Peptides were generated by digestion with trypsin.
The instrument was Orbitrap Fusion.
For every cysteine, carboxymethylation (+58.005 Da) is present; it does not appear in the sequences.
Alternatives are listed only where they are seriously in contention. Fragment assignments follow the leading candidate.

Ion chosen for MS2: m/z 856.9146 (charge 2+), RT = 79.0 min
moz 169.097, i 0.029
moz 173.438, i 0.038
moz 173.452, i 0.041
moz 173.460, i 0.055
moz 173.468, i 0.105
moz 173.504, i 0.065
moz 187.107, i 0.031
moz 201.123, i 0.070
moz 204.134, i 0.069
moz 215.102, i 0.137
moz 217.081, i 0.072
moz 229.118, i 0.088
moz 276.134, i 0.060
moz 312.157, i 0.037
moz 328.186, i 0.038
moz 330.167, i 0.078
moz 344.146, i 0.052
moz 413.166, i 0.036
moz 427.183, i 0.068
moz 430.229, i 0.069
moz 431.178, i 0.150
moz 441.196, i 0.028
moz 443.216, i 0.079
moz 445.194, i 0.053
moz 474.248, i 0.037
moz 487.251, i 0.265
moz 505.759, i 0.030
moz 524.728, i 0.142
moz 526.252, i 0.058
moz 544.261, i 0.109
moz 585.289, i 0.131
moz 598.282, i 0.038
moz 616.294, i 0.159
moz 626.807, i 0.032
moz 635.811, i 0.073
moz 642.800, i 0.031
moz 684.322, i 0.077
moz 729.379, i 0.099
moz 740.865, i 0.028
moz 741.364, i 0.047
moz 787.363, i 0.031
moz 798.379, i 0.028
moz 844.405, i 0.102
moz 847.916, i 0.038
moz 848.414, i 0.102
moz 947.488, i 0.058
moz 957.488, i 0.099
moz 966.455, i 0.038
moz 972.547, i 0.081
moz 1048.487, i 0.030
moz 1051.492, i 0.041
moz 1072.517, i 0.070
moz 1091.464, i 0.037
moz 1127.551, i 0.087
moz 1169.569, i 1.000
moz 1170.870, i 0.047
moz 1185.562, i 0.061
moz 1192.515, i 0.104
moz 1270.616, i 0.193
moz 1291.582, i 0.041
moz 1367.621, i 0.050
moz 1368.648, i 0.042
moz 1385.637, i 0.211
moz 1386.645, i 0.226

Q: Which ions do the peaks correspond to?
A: y2 = 204.134 | y4 = 430.229 | y5 = 487.251 | y6 = 616.294 | y7 = 729.379 | y8 = 844.405 | y9 = 957.488 | y10 = 1072.517 | y11 = 1169.569 | y11++ = 585.289 | y12 = 1270.616 | y12++ = 635.811 | y13 = 1385.637 | b2 = 215.102 | b3 = 328.186 | b4 = 443.216 | b5 = 544.261 | y6-H2O = 598.282 | y12-H2O++ = 626.807 | y13-H2O = 1367.621 | y13-H2O++ = 684.322 | y14-H2O++ = 740.865 | y15-H2O++ = 798.379 | b5-H2O = 526.252 | a2 = 187.107 | p-H2O++ = 847.916 | internal DI-CO = 201.123 | internal DT = 217.081 | internal DI = 229.118 | internal IDT-H2O = 312.157 | internal IDT = 330.167 | internal DID = 344.146 | internal EGPE = 413.166 | internal PDLD = 441.196 | internal DIDT = 445.194 | y14-H2O++ iso1 = 741.364 | y13 iso1 = 1386.645

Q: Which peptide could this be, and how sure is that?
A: VDIDTPDLDIEGPEGK
Certainty: confident

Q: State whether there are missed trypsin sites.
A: No missed cleavages.

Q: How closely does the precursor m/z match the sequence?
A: The error is -0.3 ppm relative to the theoretical m/z of 856.9149.

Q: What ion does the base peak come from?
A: m/z 1169.569 corresponds to y11, i.e. the last 11 residues (PDLDIEGPEGK), charge 1+.

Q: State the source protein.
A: AHNAK nucleoprotein (AHNAK, A0ABB5UP96), residues 2131 to 2146 (not unique: other genes encoding it, 16).